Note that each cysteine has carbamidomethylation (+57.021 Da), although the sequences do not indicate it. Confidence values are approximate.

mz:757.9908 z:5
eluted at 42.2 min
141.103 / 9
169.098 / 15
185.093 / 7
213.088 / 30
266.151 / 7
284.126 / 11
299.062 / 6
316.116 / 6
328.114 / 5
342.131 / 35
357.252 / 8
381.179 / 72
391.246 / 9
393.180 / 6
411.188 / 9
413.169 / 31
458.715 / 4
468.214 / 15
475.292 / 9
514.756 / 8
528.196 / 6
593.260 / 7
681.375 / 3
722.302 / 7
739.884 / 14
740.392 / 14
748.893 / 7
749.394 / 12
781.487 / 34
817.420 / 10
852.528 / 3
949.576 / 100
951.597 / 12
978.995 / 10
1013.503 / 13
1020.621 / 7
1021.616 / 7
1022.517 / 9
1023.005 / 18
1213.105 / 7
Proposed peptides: {"NAHGHAQAGALLQVHQPPESPPADPDEAPAPVVEPLK isolated at M+1": "very likely"}
Mods: none
Elemental formula: C167H258N48O53
Calculated mass: 3783.8969 Da
Share of listed intensity explained: 68%
Source protein: Obscurin-like protein 1 (OBSL1, O75147)
Interpreted peaks: PPA internal at 266.15, PAD internal at 284.13, DEA internal at 316.12, DPD internal at 328.11, PDE internal at 342.13, y3 at 357.25, PPAD internal at 381.18, y7 2+ at 391.25, PPES internal at 411.19, PDEA internal at 413.17, y9 2+ at 475.29, b11 2+ at 514.76, PPADPD internal at 593.26, y13 2+ at 681.38, y7 at 781.49, b16 2+ at 817.42, y8 at 852.53, y9 at 949.58, b19 2+ at 979.00, b20-H2O 2+ at 1013.50, y10 at 1020.62, y10 isotope at 1021.62, b20 2+ at 1022.52

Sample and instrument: Origin (species): Homo sapiens. Proteolysis was carried out with trypsin. Fragmentation was done with HCD.